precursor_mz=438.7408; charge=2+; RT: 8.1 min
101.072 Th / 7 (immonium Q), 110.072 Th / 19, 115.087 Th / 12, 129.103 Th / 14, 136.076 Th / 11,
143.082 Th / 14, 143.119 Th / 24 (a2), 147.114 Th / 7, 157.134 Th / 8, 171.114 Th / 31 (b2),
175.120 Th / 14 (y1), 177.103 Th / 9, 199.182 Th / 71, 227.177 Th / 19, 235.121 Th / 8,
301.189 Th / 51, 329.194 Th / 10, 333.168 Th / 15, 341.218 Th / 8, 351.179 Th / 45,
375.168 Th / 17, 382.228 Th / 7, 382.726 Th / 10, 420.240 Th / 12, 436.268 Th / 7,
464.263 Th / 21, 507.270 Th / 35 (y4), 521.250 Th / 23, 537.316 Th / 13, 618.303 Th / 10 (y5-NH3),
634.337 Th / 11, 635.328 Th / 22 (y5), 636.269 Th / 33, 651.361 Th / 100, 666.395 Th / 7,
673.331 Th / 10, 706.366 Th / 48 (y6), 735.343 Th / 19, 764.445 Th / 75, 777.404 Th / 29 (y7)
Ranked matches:
1. VAAQGFQR: very high
Chemical formula: C38H61N13O11; Precursor error: +6.5 ppm; Bonds covered: 5 of 7; Species: Acididesulfobacillus acetoxydans
Probably co-isolated: ILNVHPGK, 2+, precursor 439.27. Ions: y1 147.114, b2 227.177, y3 301.189, b3 341.218, y5 537.316, y6 651.361, y7 764.445

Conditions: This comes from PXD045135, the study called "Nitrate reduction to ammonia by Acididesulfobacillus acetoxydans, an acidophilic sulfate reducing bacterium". In terms of species, the sample is from Acididesulfobacillus acetoxydans. Sample conditions: strain: DSM 29876; material: cells; medium: anoxic basal medium with glycerol and yeast extract; time: mid-exponential phase; treatment: sulfate as electron acceptor (20 mM sulfate). Peptides were produced with trypsin as the protease. Acquisition details: instrument Orbitrap Exploris 480, fragmentation HCD.